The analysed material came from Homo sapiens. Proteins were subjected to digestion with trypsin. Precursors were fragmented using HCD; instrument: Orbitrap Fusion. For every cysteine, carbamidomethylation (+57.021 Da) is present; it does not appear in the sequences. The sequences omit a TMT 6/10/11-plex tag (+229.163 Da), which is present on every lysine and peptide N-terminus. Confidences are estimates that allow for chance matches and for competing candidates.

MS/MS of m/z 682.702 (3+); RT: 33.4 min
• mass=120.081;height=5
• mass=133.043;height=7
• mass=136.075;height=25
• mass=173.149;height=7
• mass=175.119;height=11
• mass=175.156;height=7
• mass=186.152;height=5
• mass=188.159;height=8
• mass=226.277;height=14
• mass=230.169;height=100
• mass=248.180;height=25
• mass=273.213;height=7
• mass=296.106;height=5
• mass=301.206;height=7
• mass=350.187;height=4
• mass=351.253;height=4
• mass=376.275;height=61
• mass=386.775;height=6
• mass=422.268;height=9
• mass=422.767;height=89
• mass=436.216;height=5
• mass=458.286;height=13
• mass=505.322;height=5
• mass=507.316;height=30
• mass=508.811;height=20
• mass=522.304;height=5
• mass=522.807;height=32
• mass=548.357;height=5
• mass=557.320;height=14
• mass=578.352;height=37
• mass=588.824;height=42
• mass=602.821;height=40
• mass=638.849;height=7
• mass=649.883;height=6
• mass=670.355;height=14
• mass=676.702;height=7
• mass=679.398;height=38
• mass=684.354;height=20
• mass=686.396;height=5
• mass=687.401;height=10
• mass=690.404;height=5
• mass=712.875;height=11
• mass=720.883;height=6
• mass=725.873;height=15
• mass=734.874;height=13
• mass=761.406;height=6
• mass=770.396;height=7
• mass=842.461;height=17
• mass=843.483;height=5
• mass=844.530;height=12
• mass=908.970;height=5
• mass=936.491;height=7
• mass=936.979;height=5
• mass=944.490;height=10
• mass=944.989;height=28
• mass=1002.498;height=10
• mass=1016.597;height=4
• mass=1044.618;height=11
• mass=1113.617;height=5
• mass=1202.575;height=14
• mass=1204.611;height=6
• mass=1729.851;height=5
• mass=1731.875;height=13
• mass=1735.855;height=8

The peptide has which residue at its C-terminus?
Residue: lysine (K).

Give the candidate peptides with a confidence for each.
AKADAECYTAMK 0.99

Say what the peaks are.
376.275,y1
507.316,y2
578.352,y3
679.398,y4
842.461,y5
1002.498,y6
1202.575,y8
301.206,b1
844.530,b4
422.767,b4^2
458.286,b5^2
522.807,b6^2
602.821,b7^2
684.354,b8^2
734.874,b9^2
770.396,b10^2
725.873,b9-H2O^2
273.213,a1
676.702,p-H2O^3
133.043,immonium C(cam)
136.075,immonium Y
230.169,intact tag

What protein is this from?
Erlin-2 (ERLIN2, O94905), residues 256 to 267.

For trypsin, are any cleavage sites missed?
1 altogether: after K2.

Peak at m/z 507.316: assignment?
Ion y2 is the peak at m/z 507.316: the last 2 residues (MK), charge 1+.

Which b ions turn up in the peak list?
b1, b4, b5, b6, b7, b8, b9 and b10.